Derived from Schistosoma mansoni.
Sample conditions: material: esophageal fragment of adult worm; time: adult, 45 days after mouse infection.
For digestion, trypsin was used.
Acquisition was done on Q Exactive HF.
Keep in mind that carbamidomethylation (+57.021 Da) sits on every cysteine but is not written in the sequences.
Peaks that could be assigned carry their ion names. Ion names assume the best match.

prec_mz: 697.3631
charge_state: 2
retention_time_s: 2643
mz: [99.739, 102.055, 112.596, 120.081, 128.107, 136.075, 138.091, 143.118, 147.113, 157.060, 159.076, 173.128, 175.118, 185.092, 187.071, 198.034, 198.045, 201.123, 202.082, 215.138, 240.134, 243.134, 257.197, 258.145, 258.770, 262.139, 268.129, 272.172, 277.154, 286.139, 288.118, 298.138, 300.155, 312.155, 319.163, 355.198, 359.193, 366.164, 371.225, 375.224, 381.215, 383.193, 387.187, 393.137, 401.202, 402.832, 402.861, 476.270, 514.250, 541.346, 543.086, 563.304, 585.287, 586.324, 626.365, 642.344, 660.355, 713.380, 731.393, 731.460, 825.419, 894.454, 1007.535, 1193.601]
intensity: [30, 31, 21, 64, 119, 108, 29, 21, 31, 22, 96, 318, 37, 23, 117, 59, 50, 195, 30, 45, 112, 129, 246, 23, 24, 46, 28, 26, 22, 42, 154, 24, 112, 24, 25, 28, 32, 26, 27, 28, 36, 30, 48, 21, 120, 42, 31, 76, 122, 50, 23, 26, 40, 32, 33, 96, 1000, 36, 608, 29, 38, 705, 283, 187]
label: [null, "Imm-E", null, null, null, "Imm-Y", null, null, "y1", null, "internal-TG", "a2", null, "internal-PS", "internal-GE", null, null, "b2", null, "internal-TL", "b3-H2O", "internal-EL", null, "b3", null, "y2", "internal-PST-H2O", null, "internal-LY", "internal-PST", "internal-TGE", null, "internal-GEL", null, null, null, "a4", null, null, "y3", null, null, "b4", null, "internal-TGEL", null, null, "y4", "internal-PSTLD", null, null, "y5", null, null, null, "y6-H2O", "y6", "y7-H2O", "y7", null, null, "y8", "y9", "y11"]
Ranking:
* VTGELYAPSTLDK (prob. 99%)
Modified residues: none
Molecular formula: C62H100N14O22
Calculated mass: 1392.7137 Da
Error: -1.4 ppm
Bonds covered: 11 of 12
Protein: Oxysterol-binding protein (A0A3Q0KP38)
Species: Schistosoma mansoni
Neutral mass: 1392.712 Da
Stretches of unproven order: V1-T2